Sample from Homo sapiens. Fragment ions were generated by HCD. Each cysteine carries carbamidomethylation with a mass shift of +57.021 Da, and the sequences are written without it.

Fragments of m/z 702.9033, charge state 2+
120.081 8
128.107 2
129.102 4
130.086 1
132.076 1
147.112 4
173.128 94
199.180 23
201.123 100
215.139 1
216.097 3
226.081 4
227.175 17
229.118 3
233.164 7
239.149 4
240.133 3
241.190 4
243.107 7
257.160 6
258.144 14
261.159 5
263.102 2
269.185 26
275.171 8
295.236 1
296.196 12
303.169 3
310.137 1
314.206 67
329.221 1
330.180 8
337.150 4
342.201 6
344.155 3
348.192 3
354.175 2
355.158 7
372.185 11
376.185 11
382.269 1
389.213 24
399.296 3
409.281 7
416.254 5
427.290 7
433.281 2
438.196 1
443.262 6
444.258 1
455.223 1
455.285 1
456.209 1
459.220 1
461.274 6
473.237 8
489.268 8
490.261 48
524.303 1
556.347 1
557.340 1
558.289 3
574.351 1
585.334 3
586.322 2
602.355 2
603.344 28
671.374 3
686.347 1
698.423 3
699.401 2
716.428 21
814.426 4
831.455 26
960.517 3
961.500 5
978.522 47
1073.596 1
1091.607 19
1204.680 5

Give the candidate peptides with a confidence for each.
SLILFDILTNQK
Confidence: 99%

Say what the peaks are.
120.081 [imm F] | 129.102 [y1-H2O] | 130.086 [y1-NH3] | 147.112 [y1] | 173.128 [a2] | 199.180 [int LI-CO] | 201.123 [b2] | 215.139 [int LT] | 216.097 [int TN] | 227.175 [int LI] | 229.118 [int DI] | 233.164 [int LF-CO] | 243.107 [int NQ] | 257.160 [y2-H2O] | 258.144 [y2-NH3] | 261.159 [int LF] | 263.102 [int FD] | 275.171 [y2] | 296.196 [b3-H2O] | 314.206 [b3] | 342.201 [int DIL] | 344.155 [int TNQ] | 372.185 [y3-NH3] | 376.185 [int LFD] | 389.213 [y3] | 399.296 [a4] | 409.281 [b4-H2O] | 427.290 [b4] | 473.237 [y4-NH3] | 489.268 [int ILFD] | 490.261 [y4] | 556.347 [b5-H2O] | 585.334 [y5-H2O] | 586.322 [y5-NH3] | 603.344 [y5] | 671.374 [b6-H2O] | 698.423 [y6-H2O] | 699.401 [y6-NH3] | 716.428 [y6] | 814.426 [y7-NH3] | 831.455 [y7] | 960.517 [y8-H2O] | 961.500 [y8-NH3] | 978.522 [y8] | 1073.596 [y9-H2O] | 1091.607 [y9] | 1204.680 [y10]

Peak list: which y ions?
y1, y2, y3, y4, y5, y6, y7, y8, y9 and y10.